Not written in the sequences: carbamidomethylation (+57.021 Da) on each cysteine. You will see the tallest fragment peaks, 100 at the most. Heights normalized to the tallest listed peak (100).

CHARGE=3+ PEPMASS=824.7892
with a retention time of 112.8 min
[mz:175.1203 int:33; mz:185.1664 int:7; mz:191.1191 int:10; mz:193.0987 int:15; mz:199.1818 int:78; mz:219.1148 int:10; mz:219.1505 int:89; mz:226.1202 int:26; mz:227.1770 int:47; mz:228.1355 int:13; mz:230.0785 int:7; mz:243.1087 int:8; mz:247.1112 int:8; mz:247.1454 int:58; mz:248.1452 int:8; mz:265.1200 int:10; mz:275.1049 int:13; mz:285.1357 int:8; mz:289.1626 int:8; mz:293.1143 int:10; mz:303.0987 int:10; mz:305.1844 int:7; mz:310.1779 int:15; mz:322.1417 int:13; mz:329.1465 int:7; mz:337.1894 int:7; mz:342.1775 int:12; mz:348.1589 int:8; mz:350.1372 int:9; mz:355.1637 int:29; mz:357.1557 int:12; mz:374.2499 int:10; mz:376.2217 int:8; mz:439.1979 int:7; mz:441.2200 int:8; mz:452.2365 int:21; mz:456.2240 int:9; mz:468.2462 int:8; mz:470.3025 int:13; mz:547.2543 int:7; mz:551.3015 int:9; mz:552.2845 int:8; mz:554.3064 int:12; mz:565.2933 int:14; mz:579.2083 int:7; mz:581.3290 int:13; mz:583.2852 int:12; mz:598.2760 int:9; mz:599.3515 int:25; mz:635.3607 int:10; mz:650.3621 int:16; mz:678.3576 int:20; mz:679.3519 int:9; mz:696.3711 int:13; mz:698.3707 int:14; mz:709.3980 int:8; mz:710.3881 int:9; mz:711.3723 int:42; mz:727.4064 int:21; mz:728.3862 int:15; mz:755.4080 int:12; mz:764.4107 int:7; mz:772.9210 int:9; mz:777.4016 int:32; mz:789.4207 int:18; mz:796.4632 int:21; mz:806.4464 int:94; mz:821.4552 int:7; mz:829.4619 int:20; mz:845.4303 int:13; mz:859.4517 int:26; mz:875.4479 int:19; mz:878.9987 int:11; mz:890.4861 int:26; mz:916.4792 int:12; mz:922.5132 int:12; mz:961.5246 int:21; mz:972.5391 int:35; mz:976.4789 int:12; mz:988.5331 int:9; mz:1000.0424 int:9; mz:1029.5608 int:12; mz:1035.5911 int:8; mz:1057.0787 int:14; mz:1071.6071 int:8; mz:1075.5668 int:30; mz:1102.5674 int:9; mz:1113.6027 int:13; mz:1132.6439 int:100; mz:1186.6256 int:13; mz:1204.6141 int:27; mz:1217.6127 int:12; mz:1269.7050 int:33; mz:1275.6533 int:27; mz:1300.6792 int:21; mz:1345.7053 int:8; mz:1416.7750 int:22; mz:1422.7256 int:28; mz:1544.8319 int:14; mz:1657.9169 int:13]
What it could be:
1) FVINNQVLQFHPLTYQEILR [99%]
Formula: C116H178N30O30; Theoretical neutral mass: 2471.3325 Da; Error: +5.4 ppm; Explained intensity: 30%; Backbone bonds with an ion: 13 of 19; Species: Bombyx mori; Neutral mass: 2471.346 Da
Fragment ions: y1 (175.12) | a2 (219.15) | b2 (247.15) | internal INN (342.18) | internal NNQ (357.16) | internal NNQV (456.22) | y10(2+) (635.36) | b6-H2O (698.37) | b12-H2O(2+) (710.39) | y12-NH3(2+) (764.41) | y12(2+) (772.92) | y6 (821.46) | y13(2+) (829.46) | y14(2+) (879.00) | y7 (922.51) | y16(2+) (1000.04) | y8 (1035.59) | y17(2+) (1057.08) | y9 (1132.64) | b10-NH3 (1186.63) | y10 (1269.71) | y11 (1416.78) | y12 (1544.83) | y13 (1657.92)

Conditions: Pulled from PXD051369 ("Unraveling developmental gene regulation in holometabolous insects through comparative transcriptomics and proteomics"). Taxon: Bombyx mori. Proteins were proteolysed with trypsin. Acquisition details: instrument Orbitrap Exploris 480, fragmentation HCD.